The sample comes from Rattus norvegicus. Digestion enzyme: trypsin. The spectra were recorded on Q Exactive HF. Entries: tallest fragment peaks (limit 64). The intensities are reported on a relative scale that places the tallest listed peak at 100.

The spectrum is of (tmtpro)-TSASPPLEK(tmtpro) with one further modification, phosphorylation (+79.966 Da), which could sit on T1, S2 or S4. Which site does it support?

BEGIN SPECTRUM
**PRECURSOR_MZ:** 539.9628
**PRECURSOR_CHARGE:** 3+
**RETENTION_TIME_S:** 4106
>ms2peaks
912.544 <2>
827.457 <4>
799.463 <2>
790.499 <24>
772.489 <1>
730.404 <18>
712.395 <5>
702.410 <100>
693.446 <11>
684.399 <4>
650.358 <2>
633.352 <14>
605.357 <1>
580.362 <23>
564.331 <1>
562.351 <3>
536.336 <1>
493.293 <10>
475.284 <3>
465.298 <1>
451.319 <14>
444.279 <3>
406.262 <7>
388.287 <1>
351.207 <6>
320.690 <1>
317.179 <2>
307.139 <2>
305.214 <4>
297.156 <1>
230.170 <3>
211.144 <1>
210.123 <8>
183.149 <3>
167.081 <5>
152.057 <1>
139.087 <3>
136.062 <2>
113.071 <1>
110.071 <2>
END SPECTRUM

The peptide is (tmtpro)-TSAS(ph)PPLEK(tmtpro), with the modification on S4. What is seen for b2 at 493.293 and b3 at 564.331 fits S4 and does not fit S2. Putting the modification on S4 matches b1 at 406.262, b2 at 493.293 and b3 at 564.331; putting it on T1 does not.

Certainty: 99%
Labelled peaks: 451.319 y1; 580.362 y2; 693.446 y3; 790.499 y4; 444.279 y5 2+; 406.262 b1; 493.293 b2; 564.331 b3; 562.351 y2-H2O; 772.489 y4-H2O; 475.284 b2-H2O; 633.352 b4-H3PO4; 730.404 b5-H3PO4; 827.457 b6-H3PO4; 465.298 a2; 536.336 a3; 183.149 internal-PL-CO; 211.144 internal-PL; 305.214 whole tag